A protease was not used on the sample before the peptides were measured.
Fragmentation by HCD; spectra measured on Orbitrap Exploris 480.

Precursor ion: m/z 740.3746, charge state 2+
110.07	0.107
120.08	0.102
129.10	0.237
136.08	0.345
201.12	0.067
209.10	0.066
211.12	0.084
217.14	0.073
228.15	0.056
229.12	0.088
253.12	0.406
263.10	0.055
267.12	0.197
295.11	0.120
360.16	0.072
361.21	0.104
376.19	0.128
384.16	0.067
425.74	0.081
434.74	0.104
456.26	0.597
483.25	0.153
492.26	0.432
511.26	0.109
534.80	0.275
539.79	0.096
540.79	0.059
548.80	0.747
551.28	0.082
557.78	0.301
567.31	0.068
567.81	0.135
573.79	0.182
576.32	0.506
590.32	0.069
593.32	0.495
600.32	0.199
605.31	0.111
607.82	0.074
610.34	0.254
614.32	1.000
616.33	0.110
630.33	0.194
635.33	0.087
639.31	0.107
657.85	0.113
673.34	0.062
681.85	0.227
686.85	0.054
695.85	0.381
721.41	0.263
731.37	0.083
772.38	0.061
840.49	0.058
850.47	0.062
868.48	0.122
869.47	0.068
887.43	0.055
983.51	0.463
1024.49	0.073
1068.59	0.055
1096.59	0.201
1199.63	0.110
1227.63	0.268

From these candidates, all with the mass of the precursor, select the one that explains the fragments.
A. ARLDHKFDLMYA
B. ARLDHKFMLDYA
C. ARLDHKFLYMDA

Option: A; peptide: ARLDHKFDLMYA.

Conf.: 99%
Interpreted peaks:
110.07	imm. H
120.08	imm. F
136.08	imm. Y
201.12	internal-LD-CO
211.12	b2-NH3
228.15	b2
229.12	internal-LD
253.12	y2
263.10	internal-FD
267.12	internal-MY-CO
295.11	internal-MY
360.16	internal-DLM
361.21	b6²⁺
376.19	internal-FDL
384.16	y3
425.74	b7-H2O²⁺
434.74	b7²⁺
456.26	b4
483.25	b8-H2O²⁺
492.26	b8²⁺
539.79	b9-H2O²⁺
548.80	b9²⁺
593.32	b5
605.31	b10-H2O²⁺
614.32	b10²⁺
686.85	b11-H2O²⁺
695.85	b11²⁺
721.41	b6
731.37	p-H2O²⁺
850.47	b7-H2O
868.48	b7
887.43	y7
983.51	b8
1024.49	y8
1068.59	a9
1096.59	b9
1199.63	a10
1227.63	b10